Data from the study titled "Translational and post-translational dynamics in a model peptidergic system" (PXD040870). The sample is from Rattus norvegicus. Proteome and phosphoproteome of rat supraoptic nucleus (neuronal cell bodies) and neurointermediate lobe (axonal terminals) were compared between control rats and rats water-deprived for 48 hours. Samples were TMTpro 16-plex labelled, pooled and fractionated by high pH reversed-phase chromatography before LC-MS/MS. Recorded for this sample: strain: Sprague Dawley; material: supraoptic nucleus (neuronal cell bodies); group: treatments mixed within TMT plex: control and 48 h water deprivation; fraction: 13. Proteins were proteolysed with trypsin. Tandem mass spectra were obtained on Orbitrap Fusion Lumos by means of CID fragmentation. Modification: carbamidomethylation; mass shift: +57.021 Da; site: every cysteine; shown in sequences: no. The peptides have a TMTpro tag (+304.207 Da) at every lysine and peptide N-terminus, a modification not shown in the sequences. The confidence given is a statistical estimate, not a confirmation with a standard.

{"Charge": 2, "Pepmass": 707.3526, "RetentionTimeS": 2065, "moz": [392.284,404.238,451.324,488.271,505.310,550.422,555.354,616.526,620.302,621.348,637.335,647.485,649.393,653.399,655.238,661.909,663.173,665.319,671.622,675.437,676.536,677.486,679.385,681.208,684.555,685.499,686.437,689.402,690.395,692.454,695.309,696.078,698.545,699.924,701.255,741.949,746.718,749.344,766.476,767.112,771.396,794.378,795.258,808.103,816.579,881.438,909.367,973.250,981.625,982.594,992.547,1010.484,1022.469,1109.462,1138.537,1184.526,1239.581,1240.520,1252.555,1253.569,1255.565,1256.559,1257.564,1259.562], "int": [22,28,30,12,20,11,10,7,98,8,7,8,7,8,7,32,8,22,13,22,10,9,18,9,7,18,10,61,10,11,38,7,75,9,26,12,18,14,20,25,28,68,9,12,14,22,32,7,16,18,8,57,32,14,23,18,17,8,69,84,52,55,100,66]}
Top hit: SLCESEQTR (0.99)
Mods: only the fixed ones
Molecular formula: C50[13C]7H97N15[15N]2O22S
Calculated monoisotopic mass: 1412.6890 Da
Error: +1.1 ppm
Protein's organism: Rattus norvegicus
Order taken from the database: none
Peak assignments: y5 at 620.302 | b6 at 1010.484 | y8 at 1022.469 | y7 at 909.367 | b7 at 1138.537 | b5 at 881.438 | b8 at 1239.581 | y6 at 749.344